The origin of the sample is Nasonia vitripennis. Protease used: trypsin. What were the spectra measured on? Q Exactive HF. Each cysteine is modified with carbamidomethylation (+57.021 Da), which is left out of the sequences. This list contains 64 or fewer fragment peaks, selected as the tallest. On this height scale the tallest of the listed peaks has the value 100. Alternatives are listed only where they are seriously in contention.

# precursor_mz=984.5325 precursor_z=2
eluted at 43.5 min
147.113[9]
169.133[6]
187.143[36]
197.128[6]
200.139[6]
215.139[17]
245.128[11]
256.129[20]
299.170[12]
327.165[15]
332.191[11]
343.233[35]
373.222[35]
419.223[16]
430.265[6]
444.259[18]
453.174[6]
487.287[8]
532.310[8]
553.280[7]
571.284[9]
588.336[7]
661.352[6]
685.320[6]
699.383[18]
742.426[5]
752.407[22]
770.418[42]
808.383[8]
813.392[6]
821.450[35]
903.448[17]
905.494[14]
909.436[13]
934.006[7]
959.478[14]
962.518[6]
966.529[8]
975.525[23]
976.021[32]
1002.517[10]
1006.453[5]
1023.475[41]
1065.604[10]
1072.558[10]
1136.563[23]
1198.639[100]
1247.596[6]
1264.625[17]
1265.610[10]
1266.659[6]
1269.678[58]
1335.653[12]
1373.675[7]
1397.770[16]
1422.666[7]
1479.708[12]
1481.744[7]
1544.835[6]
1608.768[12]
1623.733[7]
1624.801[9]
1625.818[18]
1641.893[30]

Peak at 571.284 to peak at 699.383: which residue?
The observed gap, 128.099, agrees with the residue mass of lysine (K), 128.095.

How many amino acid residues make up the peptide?
Residue count: 20.

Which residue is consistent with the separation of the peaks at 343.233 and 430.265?
The separation is 87.032, consistent with serine (S) at residue mass 87.032.

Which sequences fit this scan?
* TGPAPFKAPVVSNNTGSPVK, 99%

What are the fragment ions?
y1: 147.113
internal-PV-28: 169.133
internal-PV: 197.128
internal-KA: 200.139
internal-PF: 245.128
b3: 256.129
a4: 299.170
b4: 327.165
y3: 343.233
internal-PFK: 373.222
y4: 430.265
internal-APFK: 444.259
y5: 487.287
b6-18: 553.280
b6: 571.284
y6: 588.336
b7: 699.383
a8: 742.426
b8-18: 752.407
b8: 770.418
y16^2: 821.450
y9: 903.448
y18^2: 905.494
y19^2: 934.006
b10: 966.529
precursor-18^2: 975.525
precursor-17^2: 976.021
y10: 1002.517
b11: 1065.604
y12: 1198.639
y13: 1269.678
y14: 1397.770
y15: 1544.835
b17: 1625.818
y16: 1641.893
Probably mixed in: TIEGSGSAQINTM(+15.99)ELSGGAK, 2+, precursor 983.97. Ions: b2 215.139, y4 332.191, y5 419.223, y6 532.310, y7 661.352, y8 808.383, y9 909.436, y10 1023.475, y11 1136.563, y13 1335.653, y15 1479.708